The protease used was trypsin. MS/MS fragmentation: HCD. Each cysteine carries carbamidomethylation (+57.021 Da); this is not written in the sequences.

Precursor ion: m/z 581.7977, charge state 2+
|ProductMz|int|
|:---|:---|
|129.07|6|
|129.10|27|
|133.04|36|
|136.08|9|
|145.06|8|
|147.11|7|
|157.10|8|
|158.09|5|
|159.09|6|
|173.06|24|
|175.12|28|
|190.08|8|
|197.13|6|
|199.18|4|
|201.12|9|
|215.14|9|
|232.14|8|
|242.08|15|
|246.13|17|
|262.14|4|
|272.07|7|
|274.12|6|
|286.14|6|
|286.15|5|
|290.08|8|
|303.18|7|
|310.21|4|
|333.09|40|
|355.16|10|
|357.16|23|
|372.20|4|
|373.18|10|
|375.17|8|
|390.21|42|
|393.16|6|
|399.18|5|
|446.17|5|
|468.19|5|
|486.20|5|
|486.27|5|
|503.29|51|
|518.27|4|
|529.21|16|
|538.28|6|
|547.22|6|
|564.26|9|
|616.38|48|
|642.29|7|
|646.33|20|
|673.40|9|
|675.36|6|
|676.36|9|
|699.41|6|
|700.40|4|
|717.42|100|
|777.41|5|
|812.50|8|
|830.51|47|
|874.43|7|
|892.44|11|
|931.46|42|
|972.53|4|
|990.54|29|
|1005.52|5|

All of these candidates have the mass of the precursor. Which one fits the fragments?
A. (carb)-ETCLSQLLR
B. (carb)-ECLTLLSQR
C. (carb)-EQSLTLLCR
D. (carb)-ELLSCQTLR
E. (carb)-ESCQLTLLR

Best fit: B
Match counts for b and y ions: 5 for A, 12 for B, 3 for C, 4 for D and 3 for E.

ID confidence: 99%
What each peak is:
Imm-C(cam) 133.04
a1+ 145.06
y1-NH3+ 158.09
b1+ 173.06
y1+ 175.12
int(LT-H2O) 197.13
int(LS) 201.12
int(LT) 215.14
int(CL-CO) 246.13
int(CL) 274.12
y2-NH3+ 286.15
y2+ 303.18
b2+ 333.09
int(CLT-H2O) 357.16
y3-H2O+ 372.20
y3-NH3+ 373.18
int(CLT) 375.17
y3+ 390.21
b3+ 446.17
y4-NH3+ 486.27
y4+ 503.29
b4-H2O+ 529.21
b4+ 547.22
y5+ 616.38
b5-H2O+ 642.29
y6-H2O+ 699.41
y6-NH3+ 700.40
y6+ 717.42
y7-H2O+ 812.50
y7+ 830.51
y8-H2O+ 972.53
y8+ 990.54